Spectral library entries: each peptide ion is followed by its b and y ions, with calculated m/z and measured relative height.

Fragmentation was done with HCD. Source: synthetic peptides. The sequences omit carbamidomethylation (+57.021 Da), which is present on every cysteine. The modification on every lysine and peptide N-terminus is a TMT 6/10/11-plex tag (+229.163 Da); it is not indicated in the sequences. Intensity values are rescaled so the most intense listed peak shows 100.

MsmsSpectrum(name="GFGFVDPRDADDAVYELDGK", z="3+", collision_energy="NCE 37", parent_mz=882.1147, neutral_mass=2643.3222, ions={
    287.192: (8, "b1"),
    376.276: (9, "y1"),
    433.297: (46, "y2"),
    434.260: (4, "b2"),
    491.282: (6, "b3"),
    548.324: (8, "y3"),
    638.350: (13, "b4"),
    661.408: (8, "y4"),
    703.849: (1, "b11++"),
    737.418: (8, "b5"),
    761.362: (2, "b12++"),
    790.451: (4, "y5"),
    848.423: (1, "y13++"),
    852.445: (100, "b6"),
    896.949: (70, "y14++"),
    953.514: (6, "y6"),
    1052.583: (2, "y7"),
    1106.523: (1, "b18++"),
    1123.620: (7, "y8"),
    1238.647: (4, "y9"),
    1353.674: (1, "y10")
})

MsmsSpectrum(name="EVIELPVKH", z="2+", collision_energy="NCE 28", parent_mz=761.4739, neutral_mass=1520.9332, ions={
    156.077: (16, "y1"),
    359.213: (22, "b1"),
    458.281: (26, "b2"),
    513.335: (13, "y2"),
    571.365: (22, "b3"),
    612.403: (2, "y3"),
    683.939: (100, "b8++"),
    700.408: (46, "b4"),
    709.456: (66, "y4"),
    813.492: (58, "b5"),
    822.540: (22, "y5"),
    910.545: (3, "b6"),
    951.582: (22, "y6"),
    1009.613: (9, "b7"),
    1064.667: (20, "y7"),
    1163.735: (15, "y8")
})

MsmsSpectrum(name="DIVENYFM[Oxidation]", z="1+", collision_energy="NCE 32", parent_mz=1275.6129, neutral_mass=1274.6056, ions={
    166.053: (3, "y1"),
    313.122: (5, "y2"),
    345.197: (45, "b1"),
    458.281: (62, "b2"),
    557.350: (65, "b3"),
    686.392: (75, "b4"),
    800.435: (100, "b5"),
    963.498: (82, "b6"),
    1110.567: (37, "b7")
})

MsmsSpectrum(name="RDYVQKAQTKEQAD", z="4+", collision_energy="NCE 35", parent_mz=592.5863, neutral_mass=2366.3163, ions={
    134.045: (23, "y1"),
    193.639: (8, "b1++"),
    205.082: (27, "y2"),
    251.153: (100, "b2++"),
    332.684: (15, "b3++"),
    333.140: (4, "y3"),
    382.219: (8, "b4++"),
    416.920: (23, "b6+++"),
    440.599: (19, "b7+++"),
    446.248: (15, "b5++"),
    483.286: (42, "b8+++"),
    501.298: (8, "b2"),
    516.968: (12, "b9+++"),
    624.877: (8, "b6++"),
    636.054: (23, "b10+++"),
    660.395: (12, "b7++"),
    679.068: (35, "b11+++"),
    721.755: (23, "b12+++"),
    724.425: (8, "b8++"),
    738.925: (8, "y9++"),
    745.434: (8, "b13+++"),
    802.954: (8, "y10++"),
    819.441: (8, "y5"),
    852.488: (4, "y11++"),
    920.489: (12, "y6"),
    934.020: (15, "y12++"),
    1119.584: (4, "y8")
})

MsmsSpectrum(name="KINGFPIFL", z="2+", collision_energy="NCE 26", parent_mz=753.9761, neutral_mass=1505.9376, ions={
    279.170: (15, "y2"),
    436.292: (3, "b4++"),
    489.307: (23, "y4"),
    509.826: (47, "b5++"),
    558.352: (14, "b6++"),
    587.428: (3, "b1"),
    614.895: (100, "b7++"),
    636.376: (1, "y5"),
    688.429: (58, "b8++"),
    700.512: (2, "b2"),
    814.555: (2, "b3"),
    871.577: (2, "b4"),
    1018.645: (20, "b5"),
    1228.782: (4, "b7")
})

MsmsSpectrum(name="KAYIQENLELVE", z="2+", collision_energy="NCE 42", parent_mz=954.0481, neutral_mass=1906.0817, ions={
    148.060: (5, "y1"),
    247.129: (5, "y2"),
    587.428: (15, "b1"),
    596.361: (70, "b6++"),
    653.382: (100, "b7++"),
    658.465: (12, "b2"),
    709.924: (14, "b8++"),
    774.445: (6, "b9++"),
    821.529: (17, "b3"),
    934.613: (11, "b4"),
    1062.671: (7, "b5"),
    1191.714: (4, "b6"),
    1305.757: (6, "b7")
})